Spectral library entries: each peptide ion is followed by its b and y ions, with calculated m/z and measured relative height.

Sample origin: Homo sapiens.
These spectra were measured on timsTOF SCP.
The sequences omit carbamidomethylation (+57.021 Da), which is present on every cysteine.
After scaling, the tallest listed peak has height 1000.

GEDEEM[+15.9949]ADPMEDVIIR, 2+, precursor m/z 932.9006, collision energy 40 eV
288.203 (Intensität 1000) (y2); 401.287 (Intensität 508) (y3); 431.141 (Intensität 508) (b4); 500.355 (Intensität 587) (y4); 560.183 (Intensität 508) (b5); 615.382 (Intensität 992) (y5); 707.219 (Intensität 405) (b6); 744.425 (Intensität 444) (y6);
778.256 (Intensität 683) (b7); 893.283 (Intensität 71) (b8); 972.518 (Intensität 460) (y8); 1087.545 (Intensität 587) (y9); 1690.682 (Intensität 71) (b15)

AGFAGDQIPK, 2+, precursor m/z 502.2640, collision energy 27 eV
244.166 (Intensität 510) (y2); 276.134 (Intensität 300) (b3); 347.171 (Intensität 277) (b4); 357.250 (Intensität 311) (y3); 404.193 (Intensität 157) (b5); 485.308 (Intensität 199) (y4); 600.335 (Intensität 283) (y5); 647.278 (Intensität 258) (b7);
657.357 (Intensität 661) (y6); 728.394 (Intensität 1000) (y7); 760.362 (Intensität 146) (b8); 857.415 (Intensität 146) (b9); 875.462 (Intensität 219) (y8); 932.484 (Intensität 280) (y9)

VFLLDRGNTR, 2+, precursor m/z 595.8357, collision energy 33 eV
360.228 (Intensität 396) (b3); 447.231 (Intensität 1000) (y4); 603.332 (Intensität 642) (y5); 915.505 (Intensität 736) (b8); 944.527 (Intensität 509) (y8)

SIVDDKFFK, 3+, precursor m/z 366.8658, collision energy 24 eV
294.181 (Intensität 752) (y2); 400.203 (Intensität 277) (y6^2+); 441.250 (Intensität 546) (y3); 569.345 (Intensität 894) (y4); 684.372 (Intensität 1000) (y5); 799.398 (Intensität 397) (y6)

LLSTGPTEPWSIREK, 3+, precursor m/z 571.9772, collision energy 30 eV
314.207 (Intensität 304) (b3); 409.730 (Intensität 719) (y6^2+); 432.257 (Intensität 357) (y3); 522.777 (Intensität 614) (y8^2+); 621.828 (Intensität 497) (y10^2+); 632.373 (Intensität 444) (y5); 650.338 (Intensität 1000) (y11^2+); 700.862 (Intensität 468) (y12^2+);
744.378 (Intensität 421) (y13^2+); 800.920 (Intensität 982) (y14^2+); 818.452 (Intensität 228) (y6); 915.505 (Intensität 368) (y7); 1044.547 (Intensität 287) (y8); 1299.669 (Intensität 351) (y11)

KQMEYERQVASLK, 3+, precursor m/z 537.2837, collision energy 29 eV
418.266 (Intensität 717) (y4); 517.334 (Intensität 971) (y5); 596.793 (Intensität 768) (b9^2+); 611.825 (Intensität 790) (y10^2+); 632.311 (Intensität 1000) (b10^2+); 645.393 (Intensität 406) (y6); 675.827 (Intensität 928) (b11^2+); 677.345 (Intensität 486) (y11^2+);
732.369 (Intensität 507) (b12^2+); 741.375 (Intensität 659) (y12^2+); 930.537 (Intensität 65) (y8); 1192.578 (Intensität 486) (b9)

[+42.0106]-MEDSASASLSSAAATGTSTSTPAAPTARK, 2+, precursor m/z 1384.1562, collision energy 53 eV
572.352 (Intensität 904) (y5); 663.229 (Intensität 384) (b6); 811.478 (Intensität 808) (y8); 912.526 (Intensität 1000) (y9); 1250.521 (Intensität 699) (b13)

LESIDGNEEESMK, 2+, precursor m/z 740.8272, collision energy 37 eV
243.134 (Intensität 792) (b2); 330.166 (Intensität 900) (b3); 365.185 (Intensität 417) (y3); 443.250 (Intensität 1000) (b4); 494.228 (Intensität 833) (y4); 558.277 (Intensität 750) (b5); 615.298 (Intensität 475) (b6); 623.271 (Intensität 783) (y5);
752.313 (Intensität 675) (y6); 866.356 (Intensität 483) (y7); 923.378 (Intensität 783) (y8); 1038.404 (Intensität 683) (y9); 1238.521 (Intensität 617) (y11)